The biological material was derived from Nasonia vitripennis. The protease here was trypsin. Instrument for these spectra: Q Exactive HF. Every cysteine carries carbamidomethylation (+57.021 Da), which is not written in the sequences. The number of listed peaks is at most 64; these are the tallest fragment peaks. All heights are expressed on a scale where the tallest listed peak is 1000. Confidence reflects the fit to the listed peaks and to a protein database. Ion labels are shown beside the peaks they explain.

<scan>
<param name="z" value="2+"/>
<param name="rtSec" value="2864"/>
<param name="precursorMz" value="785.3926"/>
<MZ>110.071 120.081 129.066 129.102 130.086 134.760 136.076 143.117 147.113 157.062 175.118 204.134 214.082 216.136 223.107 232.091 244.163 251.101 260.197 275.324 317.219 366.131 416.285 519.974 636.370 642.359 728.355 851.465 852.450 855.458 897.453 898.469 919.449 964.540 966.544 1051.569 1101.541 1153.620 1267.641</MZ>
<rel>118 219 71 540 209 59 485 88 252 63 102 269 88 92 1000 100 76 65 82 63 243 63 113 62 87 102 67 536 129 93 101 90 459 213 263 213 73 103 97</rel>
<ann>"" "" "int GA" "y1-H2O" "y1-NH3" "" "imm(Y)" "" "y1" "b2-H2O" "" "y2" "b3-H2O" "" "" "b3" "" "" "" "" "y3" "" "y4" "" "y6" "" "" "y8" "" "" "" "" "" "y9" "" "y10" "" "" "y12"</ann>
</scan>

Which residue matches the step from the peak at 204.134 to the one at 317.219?
A residue mass of 113.084, that of leucine or isoleucine (L/I), matches the observed gap of 113.085.

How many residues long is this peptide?
Number of residues: 16.

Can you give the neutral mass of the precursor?
1568.771 Da [(m/z − 1.00728) × 2].

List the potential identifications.
SSGADTSISQGYVLGK
Confidence in the match: 0.99

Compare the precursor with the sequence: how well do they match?
With a calculated m/z of 785.3914, the error comes to +1.5 ppm.

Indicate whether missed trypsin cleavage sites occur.
No missed cleavages.

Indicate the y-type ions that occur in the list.
y1, y2, y3, y4, y6, y8, y9, y10 and y12.